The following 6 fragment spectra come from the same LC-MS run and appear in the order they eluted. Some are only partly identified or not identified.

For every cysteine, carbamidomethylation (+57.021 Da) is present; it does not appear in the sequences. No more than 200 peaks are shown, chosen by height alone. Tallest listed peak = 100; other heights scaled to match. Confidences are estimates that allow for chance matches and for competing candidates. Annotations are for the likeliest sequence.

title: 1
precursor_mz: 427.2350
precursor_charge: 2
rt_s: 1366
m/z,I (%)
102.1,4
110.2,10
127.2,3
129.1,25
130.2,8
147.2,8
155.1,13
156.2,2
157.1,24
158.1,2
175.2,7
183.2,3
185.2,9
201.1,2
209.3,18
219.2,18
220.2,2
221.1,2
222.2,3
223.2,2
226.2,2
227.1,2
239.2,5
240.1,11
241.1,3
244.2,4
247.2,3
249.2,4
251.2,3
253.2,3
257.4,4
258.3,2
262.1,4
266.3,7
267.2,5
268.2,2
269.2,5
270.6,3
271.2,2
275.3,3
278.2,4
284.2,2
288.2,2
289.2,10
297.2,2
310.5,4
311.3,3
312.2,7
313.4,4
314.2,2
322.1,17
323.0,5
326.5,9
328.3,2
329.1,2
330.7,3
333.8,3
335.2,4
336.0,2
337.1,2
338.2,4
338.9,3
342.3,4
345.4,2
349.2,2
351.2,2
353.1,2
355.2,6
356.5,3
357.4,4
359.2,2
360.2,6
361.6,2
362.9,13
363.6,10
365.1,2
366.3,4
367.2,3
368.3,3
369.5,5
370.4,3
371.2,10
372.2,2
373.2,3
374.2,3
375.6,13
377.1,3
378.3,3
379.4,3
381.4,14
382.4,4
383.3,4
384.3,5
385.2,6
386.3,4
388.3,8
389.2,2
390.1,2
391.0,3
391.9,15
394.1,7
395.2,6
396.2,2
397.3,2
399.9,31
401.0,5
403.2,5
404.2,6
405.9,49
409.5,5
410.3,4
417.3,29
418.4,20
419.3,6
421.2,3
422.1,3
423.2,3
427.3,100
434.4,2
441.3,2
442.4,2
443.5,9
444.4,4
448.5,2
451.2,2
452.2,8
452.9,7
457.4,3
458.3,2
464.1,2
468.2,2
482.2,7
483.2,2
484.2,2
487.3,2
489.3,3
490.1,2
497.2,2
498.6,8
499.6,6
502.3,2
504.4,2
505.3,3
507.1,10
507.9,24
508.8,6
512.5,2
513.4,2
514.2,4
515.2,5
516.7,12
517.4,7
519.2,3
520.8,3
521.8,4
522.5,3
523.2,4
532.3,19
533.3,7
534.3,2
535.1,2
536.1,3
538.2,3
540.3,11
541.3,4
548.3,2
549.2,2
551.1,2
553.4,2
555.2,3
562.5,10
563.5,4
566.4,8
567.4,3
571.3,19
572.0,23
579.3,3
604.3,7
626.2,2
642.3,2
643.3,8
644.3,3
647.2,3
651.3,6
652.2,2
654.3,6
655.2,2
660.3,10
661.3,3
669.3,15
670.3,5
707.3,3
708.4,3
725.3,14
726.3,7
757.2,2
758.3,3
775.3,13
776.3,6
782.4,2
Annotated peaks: y1-H2O+ at 129.1, y4+ at 532.3, b2+ at 209.3, b3+ at 322.1, y6++ at 391.9, imm(H) at 110.2, y1+ at 147.2, y4+ isotope at 533.3, y2+ at 262.1, b6+ at 707.3
Candidate sequences: {"AHLNRDK": "85%"}
Modifications: none; Bond coverage: 5 of 6; Species: Mus musculus; Observed mass: 852.455 Da

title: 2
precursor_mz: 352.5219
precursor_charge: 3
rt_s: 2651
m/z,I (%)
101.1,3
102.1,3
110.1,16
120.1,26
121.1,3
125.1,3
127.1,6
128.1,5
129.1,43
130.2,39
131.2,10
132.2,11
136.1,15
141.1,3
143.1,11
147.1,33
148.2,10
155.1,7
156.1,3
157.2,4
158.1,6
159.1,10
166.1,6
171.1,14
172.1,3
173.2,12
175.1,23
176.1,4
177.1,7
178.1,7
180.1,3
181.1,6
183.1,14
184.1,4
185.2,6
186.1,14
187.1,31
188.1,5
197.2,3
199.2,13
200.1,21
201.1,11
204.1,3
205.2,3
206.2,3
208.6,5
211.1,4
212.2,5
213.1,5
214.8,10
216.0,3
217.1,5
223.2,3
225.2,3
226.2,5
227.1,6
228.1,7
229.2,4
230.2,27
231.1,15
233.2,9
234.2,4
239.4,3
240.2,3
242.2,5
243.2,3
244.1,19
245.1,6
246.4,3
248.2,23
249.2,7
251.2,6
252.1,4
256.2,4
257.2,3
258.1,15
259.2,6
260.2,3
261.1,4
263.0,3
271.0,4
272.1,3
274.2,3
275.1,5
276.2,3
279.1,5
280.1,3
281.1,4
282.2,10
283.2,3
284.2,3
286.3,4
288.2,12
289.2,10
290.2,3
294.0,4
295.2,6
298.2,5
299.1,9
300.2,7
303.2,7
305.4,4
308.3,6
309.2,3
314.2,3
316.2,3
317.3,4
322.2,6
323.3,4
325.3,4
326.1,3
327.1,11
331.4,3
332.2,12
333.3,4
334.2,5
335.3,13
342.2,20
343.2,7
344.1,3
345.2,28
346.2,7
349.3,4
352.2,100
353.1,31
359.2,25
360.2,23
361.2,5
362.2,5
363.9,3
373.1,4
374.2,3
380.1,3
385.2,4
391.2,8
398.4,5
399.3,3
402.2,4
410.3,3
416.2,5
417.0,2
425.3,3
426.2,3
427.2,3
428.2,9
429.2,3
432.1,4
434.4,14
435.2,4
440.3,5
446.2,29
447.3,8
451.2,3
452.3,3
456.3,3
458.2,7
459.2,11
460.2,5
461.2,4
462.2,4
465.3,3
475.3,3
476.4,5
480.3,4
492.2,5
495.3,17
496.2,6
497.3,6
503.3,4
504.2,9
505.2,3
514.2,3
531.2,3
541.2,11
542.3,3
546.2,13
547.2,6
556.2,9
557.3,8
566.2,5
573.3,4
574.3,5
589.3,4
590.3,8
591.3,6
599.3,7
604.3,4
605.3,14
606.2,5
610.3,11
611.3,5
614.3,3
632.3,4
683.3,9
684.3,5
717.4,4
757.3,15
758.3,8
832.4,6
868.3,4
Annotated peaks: no ion series assigned
Candidate sequences: no peptide assigned
Observed mass: 1054.544 Da

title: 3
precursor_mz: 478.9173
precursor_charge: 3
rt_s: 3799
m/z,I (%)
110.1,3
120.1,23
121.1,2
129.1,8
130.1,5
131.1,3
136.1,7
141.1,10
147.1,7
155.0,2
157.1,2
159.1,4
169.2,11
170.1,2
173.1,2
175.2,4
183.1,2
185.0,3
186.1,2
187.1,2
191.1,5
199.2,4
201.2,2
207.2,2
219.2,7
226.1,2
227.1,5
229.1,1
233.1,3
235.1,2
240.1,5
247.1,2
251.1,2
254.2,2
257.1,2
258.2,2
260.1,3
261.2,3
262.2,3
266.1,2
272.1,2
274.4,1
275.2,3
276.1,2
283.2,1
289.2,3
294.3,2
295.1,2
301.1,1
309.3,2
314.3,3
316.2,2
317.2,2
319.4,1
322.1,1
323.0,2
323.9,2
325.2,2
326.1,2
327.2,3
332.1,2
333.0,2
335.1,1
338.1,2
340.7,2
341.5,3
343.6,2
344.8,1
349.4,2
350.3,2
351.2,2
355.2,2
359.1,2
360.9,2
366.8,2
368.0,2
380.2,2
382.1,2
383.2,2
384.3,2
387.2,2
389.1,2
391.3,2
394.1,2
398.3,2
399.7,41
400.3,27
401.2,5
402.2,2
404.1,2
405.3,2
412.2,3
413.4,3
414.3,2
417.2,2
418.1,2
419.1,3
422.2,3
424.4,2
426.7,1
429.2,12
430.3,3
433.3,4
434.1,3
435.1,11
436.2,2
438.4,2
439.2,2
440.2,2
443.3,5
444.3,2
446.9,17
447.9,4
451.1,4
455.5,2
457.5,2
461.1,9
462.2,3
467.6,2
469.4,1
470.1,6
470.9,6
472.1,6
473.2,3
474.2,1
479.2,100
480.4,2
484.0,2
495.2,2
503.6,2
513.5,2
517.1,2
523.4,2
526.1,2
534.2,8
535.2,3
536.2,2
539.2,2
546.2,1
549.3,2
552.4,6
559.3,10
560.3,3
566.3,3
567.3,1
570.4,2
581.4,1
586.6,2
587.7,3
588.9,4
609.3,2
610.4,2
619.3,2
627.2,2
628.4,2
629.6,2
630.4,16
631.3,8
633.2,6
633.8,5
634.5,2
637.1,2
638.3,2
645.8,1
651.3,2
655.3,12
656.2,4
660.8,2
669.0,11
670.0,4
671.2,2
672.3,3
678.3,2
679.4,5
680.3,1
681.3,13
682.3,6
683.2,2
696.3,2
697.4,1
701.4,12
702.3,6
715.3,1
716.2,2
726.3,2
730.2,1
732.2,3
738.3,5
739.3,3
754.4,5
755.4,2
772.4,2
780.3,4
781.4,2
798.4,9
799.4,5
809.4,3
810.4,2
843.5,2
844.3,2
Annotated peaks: imm(F) at 120.1, y5+ at 681.3, b6+ at 655.3, b4+ at 429.2, y3+ at 435.1, y4+ at 534.2, y1+ at 147.1, y5+ isotope at 682.3, b7+ at 754.4, y6+ at 780.3, b6+ isotope at 656.2, b8++ at 451.1, y4+ isotope at 535.2, b4+ isotope at 430.3, y2+ at 275.2, y3+ isotope at 436.2, b7+ isotope at 755.4, y6+ isotope at 781.4
Candidate sequences: {"KSNVPEVFVCQK": "95%"}
Modifications: only the fixed ones; Bond coverage: 7 of 11; Species: Mus musculus; Observed mass: 1433.730 Da

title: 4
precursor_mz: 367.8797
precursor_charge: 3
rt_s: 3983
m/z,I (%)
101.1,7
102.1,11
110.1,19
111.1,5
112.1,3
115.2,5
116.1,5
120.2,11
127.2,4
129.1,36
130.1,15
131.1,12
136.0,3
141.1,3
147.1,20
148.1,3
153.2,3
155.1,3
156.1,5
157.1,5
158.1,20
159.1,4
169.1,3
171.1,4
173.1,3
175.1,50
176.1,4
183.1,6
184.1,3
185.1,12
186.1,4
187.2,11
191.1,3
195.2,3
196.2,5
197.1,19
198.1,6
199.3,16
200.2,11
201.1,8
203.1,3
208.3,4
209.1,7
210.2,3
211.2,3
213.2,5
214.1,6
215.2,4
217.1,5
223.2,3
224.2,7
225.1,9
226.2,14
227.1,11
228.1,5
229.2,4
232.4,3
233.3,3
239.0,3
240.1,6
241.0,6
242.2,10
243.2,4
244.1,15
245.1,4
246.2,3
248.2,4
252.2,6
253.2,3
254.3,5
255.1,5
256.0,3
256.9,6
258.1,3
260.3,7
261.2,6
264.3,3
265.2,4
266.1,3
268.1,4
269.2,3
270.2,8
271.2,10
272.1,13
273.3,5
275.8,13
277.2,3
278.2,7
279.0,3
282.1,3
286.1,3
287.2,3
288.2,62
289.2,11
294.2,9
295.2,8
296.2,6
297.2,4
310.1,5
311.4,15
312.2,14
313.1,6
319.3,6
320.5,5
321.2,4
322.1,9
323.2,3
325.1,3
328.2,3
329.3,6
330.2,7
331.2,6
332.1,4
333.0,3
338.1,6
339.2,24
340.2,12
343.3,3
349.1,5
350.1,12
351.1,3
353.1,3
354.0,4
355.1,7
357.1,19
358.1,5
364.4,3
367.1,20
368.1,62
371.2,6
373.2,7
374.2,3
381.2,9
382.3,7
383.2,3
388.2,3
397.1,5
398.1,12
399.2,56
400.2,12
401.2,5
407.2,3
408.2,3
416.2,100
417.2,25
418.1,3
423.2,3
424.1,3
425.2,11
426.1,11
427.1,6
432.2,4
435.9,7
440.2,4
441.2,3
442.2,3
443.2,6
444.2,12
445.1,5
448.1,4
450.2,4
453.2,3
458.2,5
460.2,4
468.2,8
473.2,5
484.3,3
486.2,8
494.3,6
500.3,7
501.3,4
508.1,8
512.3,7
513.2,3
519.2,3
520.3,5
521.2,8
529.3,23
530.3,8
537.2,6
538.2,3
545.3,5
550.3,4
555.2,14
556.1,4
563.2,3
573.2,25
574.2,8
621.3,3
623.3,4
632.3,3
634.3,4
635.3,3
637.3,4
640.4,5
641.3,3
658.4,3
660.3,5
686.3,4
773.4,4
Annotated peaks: no ion series assigned
Candidate sequences: not identified
Observed mass: 1100.617 Da

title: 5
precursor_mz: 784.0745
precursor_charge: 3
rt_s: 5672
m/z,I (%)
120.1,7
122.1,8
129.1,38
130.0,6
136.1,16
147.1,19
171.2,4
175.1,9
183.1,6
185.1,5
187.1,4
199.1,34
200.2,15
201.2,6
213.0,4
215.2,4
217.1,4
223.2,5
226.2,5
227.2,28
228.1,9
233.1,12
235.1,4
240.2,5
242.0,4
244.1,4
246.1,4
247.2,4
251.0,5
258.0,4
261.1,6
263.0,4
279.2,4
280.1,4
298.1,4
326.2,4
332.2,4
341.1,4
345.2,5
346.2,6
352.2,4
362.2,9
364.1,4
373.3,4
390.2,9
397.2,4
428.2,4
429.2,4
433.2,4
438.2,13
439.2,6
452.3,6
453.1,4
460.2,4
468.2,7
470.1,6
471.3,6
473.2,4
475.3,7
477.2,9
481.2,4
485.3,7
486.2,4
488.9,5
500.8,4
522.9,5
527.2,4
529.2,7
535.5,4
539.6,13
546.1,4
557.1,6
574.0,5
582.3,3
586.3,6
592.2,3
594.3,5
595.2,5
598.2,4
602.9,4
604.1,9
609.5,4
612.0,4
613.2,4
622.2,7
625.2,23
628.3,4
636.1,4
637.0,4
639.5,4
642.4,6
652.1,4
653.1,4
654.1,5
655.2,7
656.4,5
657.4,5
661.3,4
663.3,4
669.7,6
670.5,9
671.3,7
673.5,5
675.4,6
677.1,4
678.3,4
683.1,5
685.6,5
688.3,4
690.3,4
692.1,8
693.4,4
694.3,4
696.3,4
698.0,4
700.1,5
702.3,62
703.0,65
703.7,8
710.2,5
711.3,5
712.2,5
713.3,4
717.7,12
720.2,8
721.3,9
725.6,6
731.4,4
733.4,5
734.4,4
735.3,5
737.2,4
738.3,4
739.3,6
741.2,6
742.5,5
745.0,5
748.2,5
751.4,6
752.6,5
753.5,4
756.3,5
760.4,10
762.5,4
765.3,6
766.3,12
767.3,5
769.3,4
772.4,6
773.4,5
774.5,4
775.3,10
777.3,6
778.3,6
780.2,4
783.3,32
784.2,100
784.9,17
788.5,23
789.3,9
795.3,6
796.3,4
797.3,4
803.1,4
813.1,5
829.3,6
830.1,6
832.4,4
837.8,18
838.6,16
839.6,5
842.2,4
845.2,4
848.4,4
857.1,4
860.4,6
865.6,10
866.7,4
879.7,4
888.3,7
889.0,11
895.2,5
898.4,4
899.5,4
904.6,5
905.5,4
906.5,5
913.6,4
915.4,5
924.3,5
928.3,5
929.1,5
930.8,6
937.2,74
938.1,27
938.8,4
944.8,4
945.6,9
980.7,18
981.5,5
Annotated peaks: no ion series assigned
Candidate sequences: not identified
Observed mass: 2349.202 Da

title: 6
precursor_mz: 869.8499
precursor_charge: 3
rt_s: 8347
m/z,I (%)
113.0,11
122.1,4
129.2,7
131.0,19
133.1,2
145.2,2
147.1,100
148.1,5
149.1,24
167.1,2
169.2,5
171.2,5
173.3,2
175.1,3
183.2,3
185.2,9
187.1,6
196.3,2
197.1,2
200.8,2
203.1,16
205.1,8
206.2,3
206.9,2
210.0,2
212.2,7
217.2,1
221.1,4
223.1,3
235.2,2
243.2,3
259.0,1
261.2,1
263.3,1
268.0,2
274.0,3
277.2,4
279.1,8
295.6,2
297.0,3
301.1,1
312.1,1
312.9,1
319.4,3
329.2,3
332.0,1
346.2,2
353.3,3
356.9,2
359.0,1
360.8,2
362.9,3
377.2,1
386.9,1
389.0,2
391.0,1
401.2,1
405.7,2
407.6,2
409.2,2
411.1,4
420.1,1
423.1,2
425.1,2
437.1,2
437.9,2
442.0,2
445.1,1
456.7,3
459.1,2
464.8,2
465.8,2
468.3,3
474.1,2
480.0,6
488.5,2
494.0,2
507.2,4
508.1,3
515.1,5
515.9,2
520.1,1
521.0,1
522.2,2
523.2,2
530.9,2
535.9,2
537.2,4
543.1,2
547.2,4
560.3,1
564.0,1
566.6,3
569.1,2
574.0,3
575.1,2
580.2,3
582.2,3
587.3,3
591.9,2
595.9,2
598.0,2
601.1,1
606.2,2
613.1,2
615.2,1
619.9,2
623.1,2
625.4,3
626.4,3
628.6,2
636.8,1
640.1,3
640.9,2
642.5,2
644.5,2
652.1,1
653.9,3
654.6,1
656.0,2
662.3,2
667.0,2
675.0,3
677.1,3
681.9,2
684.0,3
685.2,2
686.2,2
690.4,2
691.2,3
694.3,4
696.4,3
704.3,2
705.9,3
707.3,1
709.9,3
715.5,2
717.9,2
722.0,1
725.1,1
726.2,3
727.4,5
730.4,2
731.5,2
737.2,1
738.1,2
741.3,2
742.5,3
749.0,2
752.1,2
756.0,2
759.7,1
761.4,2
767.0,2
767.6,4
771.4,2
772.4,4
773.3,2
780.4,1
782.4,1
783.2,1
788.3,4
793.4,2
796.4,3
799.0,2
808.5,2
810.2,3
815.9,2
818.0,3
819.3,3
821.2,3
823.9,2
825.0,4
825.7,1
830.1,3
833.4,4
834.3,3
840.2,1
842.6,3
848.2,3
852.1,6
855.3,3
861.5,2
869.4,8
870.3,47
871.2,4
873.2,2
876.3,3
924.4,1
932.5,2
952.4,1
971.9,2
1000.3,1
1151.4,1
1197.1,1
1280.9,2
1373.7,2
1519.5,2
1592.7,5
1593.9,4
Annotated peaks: no ion series assigned
Candidate sequences: unassigned
Observed mass: 2606.528 Da

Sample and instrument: This sample is of Mus musculus origin. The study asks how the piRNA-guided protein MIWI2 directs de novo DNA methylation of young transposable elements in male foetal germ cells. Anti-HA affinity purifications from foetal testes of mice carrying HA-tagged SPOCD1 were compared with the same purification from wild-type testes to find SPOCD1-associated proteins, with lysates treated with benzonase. The enzyme used for digestion was trypsin. Instrument = Orbitrap Fusion Lumos; fragmentation = HCD. Fragment masses are of low resolution, good to about 0.5 m/z.